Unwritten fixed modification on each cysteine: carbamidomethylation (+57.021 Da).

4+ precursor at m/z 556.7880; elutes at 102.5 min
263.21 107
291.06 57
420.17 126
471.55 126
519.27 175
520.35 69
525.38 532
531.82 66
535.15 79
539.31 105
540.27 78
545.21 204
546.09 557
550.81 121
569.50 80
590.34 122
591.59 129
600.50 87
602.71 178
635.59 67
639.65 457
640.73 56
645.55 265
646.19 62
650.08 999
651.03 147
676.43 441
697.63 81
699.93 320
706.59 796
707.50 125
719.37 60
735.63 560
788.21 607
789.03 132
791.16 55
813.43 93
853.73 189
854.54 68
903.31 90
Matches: {"[Delta:H(2)C(2)]-TYEVMYIVRPNIEEDAKK": "more likely than not, 80%"}
Precursor neutral mass: 2223.123 Da
Fragment annotation: y5 = 590.34 | y6 = 719.37 | y10++ = 600.50 | y11++ = 650.08 | y12++ = 706.59 | y12+++ = 471.55 | y13++ = 788.21 | y14++ = 853.73 | y14+++ = 569.50 | y15++ = 903.31 | y15+++ = 602.71 | y16+++ = 645.55 | y17+++ = 699.93 | b2 = 291.06 | b3 = 420.17 | b4 = 519.27 | b6 = 813.43 | a2 = 263.21 | b9++ or y10-H2O++ = 591.59 | b10++ or y16-H2O+++ = 639.65 | b4 iso1 = 520.35

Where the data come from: Taxon: Staphylococcus aureus subsp. aureus str. Newman. Proteins were digested with trypsin. The experiment used CID for fragmentation. Fragment m/z values are accurate only to about 0.5.